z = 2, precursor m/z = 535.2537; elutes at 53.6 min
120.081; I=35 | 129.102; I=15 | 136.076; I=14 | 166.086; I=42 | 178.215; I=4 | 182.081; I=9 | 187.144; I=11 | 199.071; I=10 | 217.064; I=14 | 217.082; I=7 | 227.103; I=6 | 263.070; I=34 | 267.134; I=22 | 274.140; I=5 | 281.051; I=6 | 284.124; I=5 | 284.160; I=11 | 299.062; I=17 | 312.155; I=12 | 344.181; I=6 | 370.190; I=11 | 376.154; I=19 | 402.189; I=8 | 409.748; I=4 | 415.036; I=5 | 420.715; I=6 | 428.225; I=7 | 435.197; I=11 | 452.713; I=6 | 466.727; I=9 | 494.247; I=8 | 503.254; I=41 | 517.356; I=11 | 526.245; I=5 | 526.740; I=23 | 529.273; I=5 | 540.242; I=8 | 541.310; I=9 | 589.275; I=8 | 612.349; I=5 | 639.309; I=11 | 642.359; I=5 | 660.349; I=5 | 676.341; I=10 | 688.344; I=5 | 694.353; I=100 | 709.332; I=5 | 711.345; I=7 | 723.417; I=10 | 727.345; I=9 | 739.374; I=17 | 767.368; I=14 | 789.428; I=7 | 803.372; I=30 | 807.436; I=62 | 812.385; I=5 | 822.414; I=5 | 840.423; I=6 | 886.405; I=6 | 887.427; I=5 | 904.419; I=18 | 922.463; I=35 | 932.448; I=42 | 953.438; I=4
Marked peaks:
120.081,imm(F)
166.086,y1
199.071,b2-CH4SO
217.082,internal-DT
263.070,b2
267.134,y2
312.155,b3-CH4SO
376.154,b3
402.189,b7++
428.225,internal-GRVD
452.713,b8++
503.254,precursor-CH4SO++
526.245,precursor-H2O++
526.740,precursor-NH3++
589.275,b5
660.349,a6
676.341,y6-H2O
688.344,b6
694.353,y6
739.374,b7-CH4SO
789.428,y7-H2O
803.372,b7
807.436,y7
840.423,b8-CH4SO
886.405,b8-H2O
904.419,b8
922.463,y8
Peptide candidates:
1. M(ox)DLGRVDTF 99%
Modified residues: oxidation on M1; Molecular formula: C45H72N12O16S; Mass error: +1.7 ppm; Bond coverage: 7 of 8; Source protein: ABC-type organic anion transporter ABCA8 (ABCA8, O94911); Location: 62-70; Observed mass: 1068.493 Da; Order taken from the database: G4-R5

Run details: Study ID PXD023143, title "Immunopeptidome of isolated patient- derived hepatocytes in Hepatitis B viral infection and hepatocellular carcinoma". Organism: Homo sapiens. The study maps HLA class I peptides presented by primary hepatocytes isolated from liver tissue of patients with HBV infection and/or hepatocellular carcinoma, to find HBV-derived and tumour-associated antigen peptides for immunotherapy. Hepatocytes from tumour-free and tumour tissues were isolated without perfusion, HLA-I complexes were immunoprecipitated, and the eluted peptides were identified by LC-MS/MS. Sample details: extract: HLA-I bound peptides (immunoprecipitation). The peptides were analyzed without enzymatic digestion. Spectra from Orbitrap Fusion Lumos, fragmentation method HCD.